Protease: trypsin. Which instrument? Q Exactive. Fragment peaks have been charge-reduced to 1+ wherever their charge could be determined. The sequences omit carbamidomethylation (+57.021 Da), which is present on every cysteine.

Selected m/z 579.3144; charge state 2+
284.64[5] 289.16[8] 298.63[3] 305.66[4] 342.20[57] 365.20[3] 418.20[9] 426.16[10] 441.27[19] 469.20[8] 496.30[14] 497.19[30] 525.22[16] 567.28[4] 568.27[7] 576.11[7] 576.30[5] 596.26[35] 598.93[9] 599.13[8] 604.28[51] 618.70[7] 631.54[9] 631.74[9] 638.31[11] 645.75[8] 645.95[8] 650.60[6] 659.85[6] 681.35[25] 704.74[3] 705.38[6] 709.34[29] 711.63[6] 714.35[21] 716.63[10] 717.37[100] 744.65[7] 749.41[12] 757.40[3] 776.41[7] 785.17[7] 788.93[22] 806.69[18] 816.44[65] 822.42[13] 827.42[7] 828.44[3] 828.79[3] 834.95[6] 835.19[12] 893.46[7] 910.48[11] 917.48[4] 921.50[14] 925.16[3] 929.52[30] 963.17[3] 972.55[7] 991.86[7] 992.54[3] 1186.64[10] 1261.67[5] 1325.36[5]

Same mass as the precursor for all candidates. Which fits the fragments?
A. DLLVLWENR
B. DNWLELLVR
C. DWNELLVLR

A

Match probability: 90%
Peaks accounted for: [(717.37, "y(5)"), (816.44, "y(6)"), (342.20, "b(3)"), (604.28, "y(4)"), (929.52, "y(7)"), (441.27, "b(4)"), (418.20, "y(3)"), (289.16, "y(2)")]